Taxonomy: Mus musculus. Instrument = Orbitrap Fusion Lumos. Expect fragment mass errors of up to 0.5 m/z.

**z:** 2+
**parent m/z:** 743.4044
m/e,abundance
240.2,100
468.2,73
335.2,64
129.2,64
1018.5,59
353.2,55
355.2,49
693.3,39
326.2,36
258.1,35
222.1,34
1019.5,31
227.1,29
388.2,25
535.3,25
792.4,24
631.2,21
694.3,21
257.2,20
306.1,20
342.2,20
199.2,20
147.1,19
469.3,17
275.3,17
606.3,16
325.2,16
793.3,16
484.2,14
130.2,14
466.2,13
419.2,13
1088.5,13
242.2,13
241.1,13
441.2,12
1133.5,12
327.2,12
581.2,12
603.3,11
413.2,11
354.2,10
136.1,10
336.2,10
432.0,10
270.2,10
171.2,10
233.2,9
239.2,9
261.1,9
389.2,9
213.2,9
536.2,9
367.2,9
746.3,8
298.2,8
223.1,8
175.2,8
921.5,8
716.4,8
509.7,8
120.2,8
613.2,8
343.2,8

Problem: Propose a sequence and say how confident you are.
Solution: (-nh3)-QKIDPEVSAFLQK - secure, 99%

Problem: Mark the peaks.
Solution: y1 +K 147.1, y2 +Q 275.3, y3 +L 388.2, y4 +F 535.3, y5 +A 606.3, y6 +S 693.3, y7 +V 792.4, y8 +E 921.5, y9 +P 1018.5, y9^2 509.7, y10 +D 1133.5, b2 +(-nh3)-QK 240.2, b3 +I 353.2, b4 +D 468.2, y1-H2O 129.2, y2-H2O 257.2, y2-NH3 258.1, b2-H2O 222.1, b3-H2O 335.2, a3 325.2, immonium F 120.2, b3 M+1 354.2, y3 M+1 389.2, b4 M+1 469.3, y4 M+1 536.2, y9 M+1 1019.5

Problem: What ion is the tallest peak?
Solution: The peak at m/z 240.2 is b2: the first 2 residues (QK), charge 1+.

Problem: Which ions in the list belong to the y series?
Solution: y1, y2, y3, y4, y5, y6, y7, y8, y9 and y10.

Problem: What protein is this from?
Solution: Phosphomannomutase 1 (Pmm1, O35621), residues 29 to 41.

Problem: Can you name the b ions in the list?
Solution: b2, b3 and b4.